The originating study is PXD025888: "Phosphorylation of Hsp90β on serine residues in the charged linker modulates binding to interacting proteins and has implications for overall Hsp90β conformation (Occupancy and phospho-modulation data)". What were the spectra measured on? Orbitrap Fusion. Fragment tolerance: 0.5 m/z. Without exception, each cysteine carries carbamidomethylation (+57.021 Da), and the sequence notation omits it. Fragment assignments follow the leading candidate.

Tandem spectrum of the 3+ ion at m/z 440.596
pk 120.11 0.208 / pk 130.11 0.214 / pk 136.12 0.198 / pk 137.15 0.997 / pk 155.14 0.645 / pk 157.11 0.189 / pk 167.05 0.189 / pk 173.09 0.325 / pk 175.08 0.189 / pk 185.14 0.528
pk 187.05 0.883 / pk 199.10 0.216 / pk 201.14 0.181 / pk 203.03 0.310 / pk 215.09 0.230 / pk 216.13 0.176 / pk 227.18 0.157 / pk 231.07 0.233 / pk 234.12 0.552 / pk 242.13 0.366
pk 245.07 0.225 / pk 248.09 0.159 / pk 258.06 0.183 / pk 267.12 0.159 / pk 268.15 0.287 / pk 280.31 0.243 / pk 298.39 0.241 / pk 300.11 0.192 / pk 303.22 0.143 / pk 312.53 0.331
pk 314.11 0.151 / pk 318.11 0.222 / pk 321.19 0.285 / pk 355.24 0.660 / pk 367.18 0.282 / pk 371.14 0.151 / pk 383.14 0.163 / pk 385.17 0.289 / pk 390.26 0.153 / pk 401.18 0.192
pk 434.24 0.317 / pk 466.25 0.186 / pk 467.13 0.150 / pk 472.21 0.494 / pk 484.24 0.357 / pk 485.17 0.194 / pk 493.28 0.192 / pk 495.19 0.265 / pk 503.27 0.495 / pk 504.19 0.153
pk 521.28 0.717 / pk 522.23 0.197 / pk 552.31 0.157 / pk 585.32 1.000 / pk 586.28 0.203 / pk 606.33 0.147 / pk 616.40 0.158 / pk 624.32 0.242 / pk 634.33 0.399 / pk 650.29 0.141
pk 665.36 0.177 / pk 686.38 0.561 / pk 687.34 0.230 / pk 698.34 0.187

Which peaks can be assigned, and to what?
m/z 155.14: y1 +K[+8.0142]
m/z 268.15: y2 +L
m/z 355.24: y3 +S
m/z 484.24: y4 +E
m/z 585.32: y5 +T
m/z 686.38: y6 +T
m/z 234.12: b2 +K[+8.0142]P
m/z 321.19: b3 +S
m/z 434.24: b4 +I
m/z 521.28: b5 +S
m/z 634.33: b6 +I
m/z 137.15: y1-H2O
m/z 466.25: y4-H2O
m/z 503.27: b5-H2O
m/z 616.40: b6-H2O
m/z 493.28: a5
m/z 504.19: b5-H2O isotope
m/z 522.23: b5 isotope
m/z 586.28: y5 isotope
m/z 687.34: y6 isotope

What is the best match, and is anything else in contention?
K[+8.0142]PSISITTESLK[+8.0142]
Confidence: 99%

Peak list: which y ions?
y1, y2, y3, y4, y5 and y6.

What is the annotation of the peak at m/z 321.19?
m/z: 321.19 | Ion: b3 | Description: the first 3 residues (KPS), charge 1+

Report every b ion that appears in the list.
b2, b3, b4, b5 and b6.

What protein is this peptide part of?
Apoptotic chromatin condensation inducer in the nucleus (ACIN1, Q9UKV3), residues 861 to 872.